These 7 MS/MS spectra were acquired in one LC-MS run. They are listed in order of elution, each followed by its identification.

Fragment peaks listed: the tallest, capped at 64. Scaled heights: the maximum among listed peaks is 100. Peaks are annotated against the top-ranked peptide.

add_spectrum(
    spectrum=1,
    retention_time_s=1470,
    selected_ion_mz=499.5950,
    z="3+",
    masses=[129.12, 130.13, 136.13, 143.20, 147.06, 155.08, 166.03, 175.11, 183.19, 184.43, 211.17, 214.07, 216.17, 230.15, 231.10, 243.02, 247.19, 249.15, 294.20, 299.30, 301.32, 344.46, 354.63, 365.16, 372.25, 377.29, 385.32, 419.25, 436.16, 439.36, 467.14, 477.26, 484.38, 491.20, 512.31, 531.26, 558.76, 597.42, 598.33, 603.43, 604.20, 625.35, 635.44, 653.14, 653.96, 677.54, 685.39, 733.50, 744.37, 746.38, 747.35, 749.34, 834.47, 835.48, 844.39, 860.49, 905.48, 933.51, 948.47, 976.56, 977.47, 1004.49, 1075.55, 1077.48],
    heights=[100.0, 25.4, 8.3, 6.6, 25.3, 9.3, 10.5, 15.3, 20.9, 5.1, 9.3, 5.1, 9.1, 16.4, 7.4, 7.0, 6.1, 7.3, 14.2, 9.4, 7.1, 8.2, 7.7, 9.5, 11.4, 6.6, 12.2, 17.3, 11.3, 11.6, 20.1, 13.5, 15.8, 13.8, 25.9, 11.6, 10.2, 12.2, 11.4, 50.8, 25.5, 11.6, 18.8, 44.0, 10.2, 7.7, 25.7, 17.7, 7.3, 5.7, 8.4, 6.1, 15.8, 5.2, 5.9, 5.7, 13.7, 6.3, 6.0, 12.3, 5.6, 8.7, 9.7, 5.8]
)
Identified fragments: 129.12 is y(1)-H2O, 147.06 is y(1), 372.25 is y(7)^2, 467.14 is y(4)-NH3, 484.38 is y(4) or y(9)-H2O^2, 512.31 is b(4), 597.42 is a(5), 625.35 is b(5)
Best hit: LRELIESGDEHAK, probability 90%
Molecular formula: C63H105N19O23; Monoisotopic mass: 1495.7631 Da; Mass error: +0.1 ppm; Bond coverage: 4 of 12; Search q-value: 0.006; Protein's organism: Mycolicibacterium smegmatis; Observed mass: 1495.763 Da

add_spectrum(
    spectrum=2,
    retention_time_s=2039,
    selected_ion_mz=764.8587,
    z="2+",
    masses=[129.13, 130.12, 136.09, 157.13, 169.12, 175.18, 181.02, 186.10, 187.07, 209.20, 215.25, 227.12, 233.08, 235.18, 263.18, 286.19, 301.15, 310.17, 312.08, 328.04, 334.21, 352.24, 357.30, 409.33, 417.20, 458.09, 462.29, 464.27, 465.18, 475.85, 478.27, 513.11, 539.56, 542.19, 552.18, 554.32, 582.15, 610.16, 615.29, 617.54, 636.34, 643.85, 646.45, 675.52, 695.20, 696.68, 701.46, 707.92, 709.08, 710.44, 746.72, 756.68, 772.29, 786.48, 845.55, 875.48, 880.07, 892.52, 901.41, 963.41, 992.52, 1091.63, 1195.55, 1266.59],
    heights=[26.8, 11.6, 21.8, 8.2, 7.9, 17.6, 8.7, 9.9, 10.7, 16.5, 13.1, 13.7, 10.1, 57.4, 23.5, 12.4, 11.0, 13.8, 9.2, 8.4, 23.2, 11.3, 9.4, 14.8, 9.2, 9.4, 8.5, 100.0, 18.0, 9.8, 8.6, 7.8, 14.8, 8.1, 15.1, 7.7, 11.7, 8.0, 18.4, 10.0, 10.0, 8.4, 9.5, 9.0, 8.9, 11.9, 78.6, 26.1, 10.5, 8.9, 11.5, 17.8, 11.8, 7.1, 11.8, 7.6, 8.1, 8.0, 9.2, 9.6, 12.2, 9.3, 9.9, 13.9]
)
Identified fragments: 129.13 is y(1)-H2O, 235.18 is a(2), 263.18 is b(2), 310.17 is y(2), 334.21 is b(3), 417.20 is b(4)-H2O, 464.27 is y(4), 465.18 is y(4) iso1, 636.34 is y(6), 892.52 is y(8), 963.41 is y(9), 1195.55 is y(11), 1266.59 is y(12)
Best hit: YVATMAQQGDPGYK, probability 99%
Molecular formula: C67H101N17O22S; Monoisotopic mass: 1527.7028 Da; Mass error: +0.0 ppm; Bond coverage: 7 of 13; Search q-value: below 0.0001; Protein's organism: Mycolicibacterium smegmatis; Observed mass: 1527.703 Da

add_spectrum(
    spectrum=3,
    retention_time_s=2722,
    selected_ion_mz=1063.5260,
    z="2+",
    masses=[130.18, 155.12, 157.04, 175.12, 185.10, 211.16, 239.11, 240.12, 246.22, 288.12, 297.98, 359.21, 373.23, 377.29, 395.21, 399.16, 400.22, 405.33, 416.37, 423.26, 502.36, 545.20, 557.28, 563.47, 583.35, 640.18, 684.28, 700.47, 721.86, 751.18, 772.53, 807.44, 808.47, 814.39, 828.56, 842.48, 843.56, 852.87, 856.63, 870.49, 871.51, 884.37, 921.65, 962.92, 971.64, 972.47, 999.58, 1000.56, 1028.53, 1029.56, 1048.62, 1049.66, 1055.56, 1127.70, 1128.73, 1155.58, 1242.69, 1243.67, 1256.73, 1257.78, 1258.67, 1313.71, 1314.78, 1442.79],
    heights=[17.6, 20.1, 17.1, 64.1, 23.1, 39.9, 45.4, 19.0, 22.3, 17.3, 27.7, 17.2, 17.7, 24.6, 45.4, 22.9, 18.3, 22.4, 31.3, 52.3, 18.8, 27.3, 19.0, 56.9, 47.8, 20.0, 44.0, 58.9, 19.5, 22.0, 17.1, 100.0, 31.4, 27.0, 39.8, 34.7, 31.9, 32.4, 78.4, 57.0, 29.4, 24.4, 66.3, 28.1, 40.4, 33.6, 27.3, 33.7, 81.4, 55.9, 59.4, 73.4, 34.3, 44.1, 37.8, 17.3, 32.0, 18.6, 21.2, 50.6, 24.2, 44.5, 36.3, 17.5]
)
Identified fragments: 157.04 is a(2) or y(1)-H2O, 175.12 is y(1), 185.10 is b(2), 246.22 is y(2), 359.21 is y(3), 405.33 is b(4)-H2O, 416.37 is y(4), 423.26 is b(4), 563.47 is y(5), 583.35 is b(5), 684.28 is b(6), 700.47 is y(6), 721.86 is y(13)^2, 772.53 is y(14)^2, 828.56 is y(7), 884.37 is b(8), 971.64 is y(17)^2, 999.58 is b(9), 1028.53 is y(9), 1029.56 is y(9) iso1, 1127.70 is y(10), 1128.73 is y(10) iso1, 1242.69 is y(11), 1243.67 is y(11) iso1, 1313.71 is y(12), 1314.78 is y(12) iso1, 1442.79 is y(13)
Best hit: IATHC(cam)TEADVSIQHFGLAR, probability 99%
Molecular formula: C91H144N28O29S; Monoisotopic mass: 2125.0375 Da; Mass error: -0.0 ppm; Bond coverage: 15 of 18; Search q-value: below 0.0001; Protein's organism: Mycolicibacterium smegmatis; Observed mass: 2125.037 Da

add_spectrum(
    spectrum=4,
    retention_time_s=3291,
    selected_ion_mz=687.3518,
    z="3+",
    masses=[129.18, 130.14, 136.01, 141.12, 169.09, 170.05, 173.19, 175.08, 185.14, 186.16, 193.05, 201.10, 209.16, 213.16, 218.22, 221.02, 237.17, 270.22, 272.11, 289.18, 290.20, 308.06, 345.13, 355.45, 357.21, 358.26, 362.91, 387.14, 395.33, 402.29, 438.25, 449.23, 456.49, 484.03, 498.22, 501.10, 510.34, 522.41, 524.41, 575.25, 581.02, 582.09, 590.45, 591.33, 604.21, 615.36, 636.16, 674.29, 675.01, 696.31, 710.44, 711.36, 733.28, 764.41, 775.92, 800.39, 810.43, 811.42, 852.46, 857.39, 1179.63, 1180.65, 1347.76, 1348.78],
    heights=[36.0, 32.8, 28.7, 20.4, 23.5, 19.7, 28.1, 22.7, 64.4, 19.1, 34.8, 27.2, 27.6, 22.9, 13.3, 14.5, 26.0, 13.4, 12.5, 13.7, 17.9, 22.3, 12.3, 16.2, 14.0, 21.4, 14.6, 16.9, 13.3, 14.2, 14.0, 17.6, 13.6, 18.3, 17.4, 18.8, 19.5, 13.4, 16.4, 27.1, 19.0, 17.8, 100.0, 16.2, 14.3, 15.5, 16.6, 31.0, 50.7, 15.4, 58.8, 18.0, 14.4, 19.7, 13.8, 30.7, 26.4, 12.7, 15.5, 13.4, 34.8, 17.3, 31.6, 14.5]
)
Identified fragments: 175.08 is y(1), 185.14 is a(2), 213.16 is b(2), 524.41 is y(4), 590.45 is y(11)^2, 674.29 is y(13)^2, 696.31 is b(7)-NH3, 710.44 is y(6), 711.36 is y(6) iso1, 810.43 is b(8), 811.42 is b(8) iso1, 1179.63 is y(11), 1180.65 is y(11) iso1, 1347.76 is y(13), 1348.78 is y(13) iso1
Best hit: IVDDNGVPAPDGTVGELHVR, probability 90%
Molecular formula: C88H142N26O31; Monoisotopic mass: 2059.0334 Da; Mass error: +0.1 ppm; Bond coverage: 7 of 19; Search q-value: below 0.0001; Protein's organism: Mycolicibacterium smegmatis; Observed mass: 2059.034 Da

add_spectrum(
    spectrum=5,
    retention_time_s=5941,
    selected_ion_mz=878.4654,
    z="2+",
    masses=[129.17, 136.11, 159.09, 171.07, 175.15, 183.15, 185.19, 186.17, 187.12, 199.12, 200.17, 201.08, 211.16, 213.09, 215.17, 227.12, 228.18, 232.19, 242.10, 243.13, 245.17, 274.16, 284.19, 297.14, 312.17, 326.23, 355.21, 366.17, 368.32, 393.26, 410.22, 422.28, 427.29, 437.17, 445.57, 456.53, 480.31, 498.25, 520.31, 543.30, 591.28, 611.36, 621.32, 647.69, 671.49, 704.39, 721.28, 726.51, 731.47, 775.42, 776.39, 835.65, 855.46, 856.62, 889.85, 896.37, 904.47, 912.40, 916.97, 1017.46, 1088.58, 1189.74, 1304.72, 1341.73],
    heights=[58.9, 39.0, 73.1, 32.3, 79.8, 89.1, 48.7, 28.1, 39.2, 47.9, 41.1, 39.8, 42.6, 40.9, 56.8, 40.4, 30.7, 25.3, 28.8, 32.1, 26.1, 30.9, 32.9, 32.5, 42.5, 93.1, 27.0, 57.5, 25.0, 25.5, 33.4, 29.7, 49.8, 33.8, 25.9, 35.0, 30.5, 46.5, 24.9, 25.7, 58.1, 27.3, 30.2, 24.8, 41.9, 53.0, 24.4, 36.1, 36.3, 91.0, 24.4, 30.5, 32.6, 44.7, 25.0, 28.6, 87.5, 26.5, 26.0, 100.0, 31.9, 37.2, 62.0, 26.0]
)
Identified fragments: 129.17 is b(2), 175.15 is y(1), 232.19 is y(2), 242.10 is b(3), 591.28 is y(6), 704.39 is y(7), 721.28 is b(8)-H2O, 775.42 is y(8), 776.39 is y(8) iso1, 904.47 is y(9), 1017.46 is y(10), 1088.58 is y(11), 1189.74 is y(12), 1304.72 is y(13)
Best hit: AGIPLDTALEALNASSGR, probability 99%
Molecular formula: C74H126N22O27; Monoisotopic mass: 1754.9163 Da; Mass error: -0.0 ppm; Bond coverage: 12 of 17; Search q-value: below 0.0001; Protein's organism: Mycolicibacterium smegmatis; Observed mass: 1754.916 Da

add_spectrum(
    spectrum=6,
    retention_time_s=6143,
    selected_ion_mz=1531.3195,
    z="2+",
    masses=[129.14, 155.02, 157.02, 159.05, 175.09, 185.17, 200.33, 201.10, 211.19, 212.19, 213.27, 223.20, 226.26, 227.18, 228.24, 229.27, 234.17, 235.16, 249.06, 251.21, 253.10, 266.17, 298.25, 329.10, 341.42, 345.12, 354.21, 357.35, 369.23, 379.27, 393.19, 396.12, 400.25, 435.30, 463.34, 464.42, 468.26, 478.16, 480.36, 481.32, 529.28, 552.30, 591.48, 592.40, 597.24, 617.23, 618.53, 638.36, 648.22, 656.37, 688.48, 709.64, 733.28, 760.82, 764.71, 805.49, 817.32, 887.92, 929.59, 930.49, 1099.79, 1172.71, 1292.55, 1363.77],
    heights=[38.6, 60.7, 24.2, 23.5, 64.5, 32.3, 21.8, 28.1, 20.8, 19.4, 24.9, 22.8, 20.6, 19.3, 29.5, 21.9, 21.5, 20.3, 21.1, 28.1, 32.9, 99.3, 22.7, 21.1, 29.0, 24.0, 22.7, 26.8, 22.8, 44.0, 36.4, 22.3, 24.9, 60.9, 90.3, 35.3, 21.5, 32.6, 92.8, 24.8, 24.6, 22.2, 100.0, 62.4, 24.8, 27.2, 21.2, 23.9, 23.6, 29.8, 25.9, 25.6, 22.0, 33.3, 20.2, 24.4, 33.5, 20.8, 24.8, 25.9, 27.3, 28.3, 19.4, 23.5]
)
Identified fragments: 157.02 is y(1)-H2O, 175.09 is y(1), 185.17 is a(2), 213.27 is b(2), 298.25 is a(3), 400.25 is y(3)-NH3, 435.30 is a(4), 463.34 is b(4), 464.42 is b(4) iso1, 529.28 is y(4)-NH3, 591.48 is b(5), 617.23 is y(5), 688.48 is b(6) or y(6), 929.59 is y(8)
Best hit: VLIHQPALSGVIQGQFSDLEIQAAEIER, probability 90%
Molecular formula: C136H221N37O43; Monoisotopic mass: 3060.6244 Da; Mass error: +0.0 ppm; Bond coverage: 6 of 27; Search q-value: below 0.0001; Protein's organism: Mycolicibacterium smegmatis; Observed mass: 3060.624 Da

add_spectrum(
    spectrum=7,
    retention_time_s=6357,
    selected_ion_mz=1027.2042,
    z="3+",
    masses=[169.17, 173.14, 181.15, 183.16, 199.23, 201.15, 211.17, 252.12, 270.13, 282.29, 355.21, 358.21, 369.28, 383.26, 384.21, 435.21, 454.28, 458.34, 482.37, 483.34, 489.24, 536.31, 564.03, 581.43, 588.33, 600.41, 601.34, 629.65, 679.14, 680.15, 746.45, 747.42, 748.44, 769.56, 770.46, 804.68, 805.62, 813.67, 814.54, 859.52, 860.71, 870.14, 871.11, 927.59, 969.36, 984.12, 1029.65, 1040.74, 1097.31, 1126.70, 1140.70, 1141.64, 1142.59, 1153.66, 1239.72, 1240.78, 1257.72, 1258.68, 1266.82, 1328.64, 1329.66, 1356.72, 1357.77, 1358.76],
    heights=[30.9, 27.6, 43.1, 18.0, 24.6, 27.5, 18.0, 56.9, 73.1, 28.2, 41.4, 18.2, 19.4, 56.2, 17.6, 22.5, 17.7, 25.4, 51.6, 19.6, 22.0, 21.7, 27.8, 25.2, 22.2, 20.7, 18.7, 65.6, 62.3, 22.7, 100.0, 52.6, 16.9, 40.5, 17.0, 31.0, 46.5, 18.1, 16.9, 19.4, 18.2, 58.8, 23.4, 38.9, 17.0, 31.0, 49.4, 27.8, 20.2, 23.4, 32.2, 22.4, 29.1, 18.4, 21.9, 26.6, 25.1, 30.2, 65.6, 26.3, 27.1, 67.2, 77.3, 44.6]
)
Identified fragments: 173.14 is a(2) or y(3)^2, 183.16 is b(2)-H2O, 201.15 is b(2), 458.34 is y(4), 769.56 is y(22)^3, 805.62 is y(16)^2, 870.14 is y(17)^2, 927.59 is y(18)^2, 984.12 is y(19)^2, 1040.74 is y(20)^2, 1097.31 is y(21)^2, 1153.66 is y(22)^2, 1257.72 is y(24)-H2O^2, 1266.82 is y(24)^2
Best hit: SLMTDPELLLLDEPAAGLDLGGREDLVAR, probability 90%
Molecular formula: C133H223N35O46S; Monoisotopic mass: 3078.5907 Da; Mass error: +0.0 ppm; Bond coverage: 10 of 28; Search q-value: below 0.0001; Protein's organism: Mycolicibacterium smegmatis; Observed mass: 3078.591 Da

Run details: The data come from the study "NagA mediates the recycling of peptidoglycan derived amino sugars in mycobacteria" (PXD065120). This one is from Mycolicibacterium smegmatis. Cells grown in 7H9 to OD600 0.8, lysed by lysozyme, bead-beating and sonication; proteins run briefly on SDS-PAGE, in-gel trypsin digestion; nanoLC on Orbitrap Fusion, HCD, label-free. The proteins were cleaved with trypsin. For these measurements the instrument was Orbitrap Fusion. Fragment tolerance: 0.5 m/z.